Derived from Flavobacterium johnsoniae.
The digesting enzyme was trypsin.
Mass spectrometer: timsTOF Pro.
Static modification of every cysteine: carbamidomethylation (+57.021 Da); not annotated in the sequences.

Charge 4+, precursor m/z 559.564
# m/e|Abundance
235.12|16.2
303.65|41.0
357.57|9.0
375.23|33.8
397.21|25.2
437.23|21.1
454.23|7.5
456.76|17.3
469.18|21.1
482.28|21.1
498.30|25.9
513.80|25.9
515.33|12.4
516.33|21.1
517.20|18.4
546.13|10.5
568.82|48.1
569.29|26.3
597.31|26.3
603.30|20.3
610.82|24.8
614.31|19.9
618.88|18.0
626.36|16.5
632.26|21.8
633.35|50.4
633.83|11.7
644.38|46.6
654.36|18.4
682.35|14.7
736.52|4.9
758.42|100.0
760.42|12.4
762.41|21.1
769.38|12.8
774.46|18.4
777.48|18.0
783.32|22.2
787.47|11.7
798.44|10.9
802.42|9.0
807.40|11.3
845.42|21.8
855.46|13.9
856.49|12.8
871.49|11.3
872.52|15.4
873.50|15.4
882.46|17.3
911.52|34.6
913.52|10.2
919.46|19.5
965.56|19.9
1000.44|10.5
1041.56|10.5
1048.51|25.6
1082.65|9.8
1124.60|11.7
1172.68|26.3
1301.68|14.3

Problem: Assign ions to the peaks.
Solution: y4 at 515.33, y5 at 644.38, y6 at 758.42, y7 at 871.49, b2 at 235.12, b7 at 798.44, b8 at 911.52, b10++ at 568.82, b11++ at 633.35, y4-NH3 at 498.30, y5-H2O at 626.36, y11-NH3++ at 654.36, int. PQEV at 454.23

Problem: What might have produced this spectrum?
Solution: HPIKHQGLPQEVLNENLLR
Posterior probability: 99%

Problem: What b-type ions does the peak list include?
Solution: b2, b7, b8, b10 and b11.

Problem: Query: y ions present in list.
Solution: y4, y5, y6 and y7.

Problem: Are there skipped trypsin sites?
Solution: Cleavage did not occur after K4; the total is 1.

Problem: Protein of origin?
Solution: Alpha-S1-casein (CSN1S1, P02662, Bos taurus), residues 19 to 37.